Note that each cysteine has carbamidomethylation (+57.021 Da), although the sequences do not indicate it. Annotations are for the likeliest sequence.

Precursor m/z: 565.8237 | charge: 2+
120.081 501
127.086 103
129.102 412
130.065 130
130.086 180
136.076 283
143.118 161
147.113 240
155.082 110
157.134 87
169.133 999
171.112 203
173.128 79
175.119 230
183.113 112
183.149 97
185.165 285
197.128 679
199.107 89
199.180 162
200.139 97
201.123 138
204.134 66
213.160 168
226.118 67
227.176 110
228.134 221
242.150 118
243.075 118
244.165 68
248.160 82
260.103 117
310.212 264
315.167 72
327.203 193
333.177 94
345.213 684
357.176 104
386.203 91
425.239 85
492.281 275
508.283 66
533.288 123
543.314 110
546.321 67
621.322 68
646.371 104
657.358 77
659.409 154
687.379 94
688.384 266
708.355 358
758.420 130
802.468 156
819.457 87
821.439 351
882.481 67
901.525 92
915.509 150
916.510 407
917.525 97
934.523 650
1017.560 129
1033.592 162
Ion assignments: 120.081 [immonium F], 129.102 [y(1)-H2O+], 130.086 [y(1)-NH3+], 147.113 [y(1)+], 169.133 [a(2)+], 171.112 [PT-CO internal], 173.128 [LS-CO internal], 183.113 [LS-H2O internal], 185.165 [VL-CO internal], 197.128 [b(2)+], 199.107 [PT internal], 199.180 [LL-CO internal], 201.123 [LS internal], 213.160 [VL internal], 227.176 [LL internal], 248.160 [y(2)+], 310.212 [b(3)+], 327.203 [y(3)-H2O+], 345.213 [y(3)+], 492.281 [y(4)+], 621.322 [y(5)+], 708.355 [y(6)+], 821.439 [y(7)+], 916.510 [y(8)-H2O+], 934.523 [y(8)+], 1033.592 [y(9)+]
Putative IDs:
* PVLLSEFPTK, secure
Calculated monoisotopic mass: 1129.6383 Da
Error: -4.8 ppm
Intensity explained: 64%
Observed mass: 1129.633 Da
Order not fixed by the main ion series: none

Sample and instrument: The sample was taken from Homo sapiens. Conditions of this sample: run type: fraction series; strain: HEK293; material: cells; dose: 250 µg peptide; fraction: 05. Proteolysis was carried out with trypsin. The fragmentation method was HCD.